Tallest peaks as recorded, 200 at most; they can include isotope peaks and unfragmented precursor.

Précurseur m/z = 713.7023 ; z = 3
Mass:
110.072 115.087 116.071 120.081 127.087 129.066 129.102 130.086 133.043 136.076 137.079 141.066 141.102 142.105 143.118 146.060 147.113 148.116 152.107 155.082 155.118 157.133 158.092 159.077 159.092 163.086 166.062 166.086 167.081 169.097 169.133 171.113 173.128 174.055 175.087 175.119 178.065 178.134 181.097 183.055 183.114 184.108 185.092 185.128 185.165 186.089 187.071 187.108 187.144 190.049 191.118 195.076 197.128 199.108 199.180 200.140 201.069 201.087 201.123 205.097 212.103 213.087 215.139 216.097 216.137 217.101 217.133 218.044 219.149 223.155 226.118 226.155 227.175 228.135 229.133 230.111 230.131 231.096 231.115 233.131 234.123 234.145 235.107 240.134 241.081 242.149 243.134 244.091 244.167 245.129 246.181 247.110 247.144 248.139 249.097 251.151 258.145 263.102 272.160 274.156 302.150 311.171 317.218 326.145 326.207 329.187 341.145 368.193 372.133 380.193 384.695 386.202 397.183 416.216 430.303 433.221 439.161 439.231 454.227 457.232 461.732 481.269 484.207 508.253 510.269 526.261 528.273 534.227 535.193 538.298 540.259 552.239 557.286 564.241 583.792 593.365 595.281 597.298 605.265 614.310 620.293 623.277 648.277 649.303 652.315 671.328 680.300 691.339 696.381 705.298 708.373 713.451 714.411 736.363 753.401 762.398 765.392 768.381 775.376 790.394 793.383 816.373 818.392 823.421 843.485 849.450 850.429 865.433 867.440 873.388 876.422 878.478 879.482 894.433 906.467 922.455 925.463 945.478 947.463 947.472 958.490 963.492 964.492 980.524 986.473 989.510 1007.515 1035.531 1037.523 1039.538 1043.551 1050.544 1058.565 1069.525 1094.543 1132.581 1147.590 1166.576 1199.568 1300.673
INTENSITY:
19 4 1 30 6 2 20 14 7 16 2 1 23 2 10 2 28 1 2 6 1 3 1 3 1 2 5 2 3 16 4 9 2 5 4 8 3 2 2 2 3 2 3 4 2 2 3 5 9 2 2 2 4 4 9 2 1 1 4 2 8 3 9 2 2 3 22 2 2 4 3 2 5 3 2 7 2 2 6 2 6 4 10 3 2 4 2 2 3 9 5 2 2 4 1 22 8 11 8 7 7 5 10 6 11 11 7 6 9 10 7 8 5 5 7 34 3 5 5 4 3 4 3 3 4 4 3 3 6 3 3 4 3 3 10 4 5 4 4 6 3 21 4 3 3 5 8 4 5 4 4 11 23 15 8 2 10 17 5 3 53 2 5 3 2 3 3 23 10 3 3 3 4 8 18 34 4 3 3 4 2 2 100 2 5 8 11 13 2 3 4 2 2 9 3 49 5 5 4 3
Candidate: LHEGDALGLTPAPNC(+57.02)YLGIK, 99%
Modifications: carbamidomethylation on C15; Calculated mass: 2138.0830 Da; Precursor mass error: +1.0 ppm; Intensity explained: 48%; Backbone bonds with an ion: 16 of 19; Residues whose order the peaks leave open: L1-H2, G4-D5, G18-I19
Peak identities: H immonium 110.07 | y1-H2O 129.10 | y1-NH3 130.09 | C(cam) immonium 133.04 | Y immonium 136.08 | Y immonium isotope 137.08 | int. PA-CO 141.10 | int. PA-CO isotope 142.11 | int. LG-CO 143.12 | y1 147.11 | y1 isotope 148.12 | int. AL-CO 157.13 | int. EG-CO 159.08 | int. PA 169.10 | int. LG 171.11 | int. TP-H2O 181.10 | int. PN-CO 184.11 | int. AL 185.13 | int. EG 187.07 | int. LT-CO 187.14 | int. LT-H2O 197.13 | int. TP 199.11 | int. PN 212.10 | int. LT 215.14 | a2 223.16 | int. ALG 242.15 | int. GDA 244.09 | b2 251.15 | int. GLT 272.16 | y3 317.22 | int. PNC(+57.02) 372.13 | b3 380.19 | y4 430.30 | int. HEGD 439.16 | b5-H2O 534.23 | int. PNC(+57.02)Y 535.19 | b5 552.24 | y5 593.37 | a6 595.28 | b6-H2O 605.27 | b6 623.28 | int. PNC(+57.02)YL 648.28 | int. PNC(+57.02)YLG 705.30 | a7 708.37 | b7 736.36 | y6 753.40 | a8 765.39 | b8-H2O 775.38 | b8 793.38 | y7 867.44 | a9 878.48 | b9 906.47 | y8-NH3 947.46 | y8 964.49 | b10-H2O 989.51 | b10 1007.52 | y9 1035.53 | y10 1132.58

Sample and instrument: Organisms in this study: Spodoptera frugiperda and Trichoplusia ni. Recorded for this sample: strain: Sf21; material: cells; extract: tryptic peptides, high pH reversed-phase prefractionated; method: MaxQuant Andromeda peak list, HCD FTMS. Proteolysis: trypsin. The peak lists were processed by MaxQuant, which moves fragments of known charge to their 1+ m/z.